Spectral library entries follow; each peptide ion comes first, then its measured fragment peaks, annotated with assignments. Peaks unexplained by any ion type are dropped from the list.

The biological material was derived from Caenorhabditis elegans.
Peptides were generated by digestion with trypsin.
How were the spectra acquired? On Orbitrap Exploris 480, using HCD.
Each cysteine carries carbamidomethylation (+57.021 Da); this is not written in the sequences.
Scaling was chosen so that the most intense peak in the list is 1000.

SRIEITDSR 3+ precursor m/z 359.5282
[158.09, 77] y1-NH3
[175.12, 305] y1
[227.11, 153] b2-NH3
[239.62, 68] y4 2+
[244.14, 406] b2
[262.15, 846] y2
[353.52, 115] parent-H2O 3+
[357.22, 130] b3
[377.18, 448] y3
[458.27, 216] a4
[478.22, 472] y4
[486.26, 1000] b4
[591.31, 88] y5
[599.34, 417] b5
ID confidence: 0.99